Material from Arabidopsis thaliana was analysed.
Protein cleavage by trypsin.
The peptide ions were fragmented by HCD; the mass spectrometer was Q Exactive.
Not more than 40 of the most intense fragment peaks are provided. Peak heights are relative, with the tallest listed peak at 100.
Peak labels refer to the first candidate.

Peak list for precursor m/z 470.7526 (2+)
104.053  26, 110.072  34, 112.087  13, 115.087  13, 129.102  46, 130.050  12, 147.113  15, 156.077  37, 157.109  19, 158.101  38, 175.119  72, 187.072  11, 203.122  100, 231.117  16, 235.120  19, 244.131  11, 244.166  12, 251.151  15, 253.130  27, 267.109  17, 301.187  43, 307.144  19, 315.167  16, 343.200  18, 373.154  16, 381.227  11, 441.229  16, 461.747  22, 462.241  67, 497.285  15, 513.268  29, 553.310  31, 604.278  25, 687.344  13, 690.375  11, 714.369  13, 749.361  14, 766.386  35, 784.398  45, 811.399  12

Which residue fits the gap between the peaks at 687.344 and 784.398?
Gap: 97.054 | Match: proline (P) | Residue mass: 97.053

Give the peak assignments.
175.119 y1 +R, 687.344 y7, 784.398 y8 +P, 497.285 b5, 766.386 b8 +PGD, 157.109 y1-H2O, 749.361 b8-NH3, 461.747 p-H2O++, 462.241 p-NH3++, 244.131 GVS internal, 112.087 R-NH3 immonium

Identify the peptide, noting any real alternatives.
RPGVSPGDR
P(correct): 99%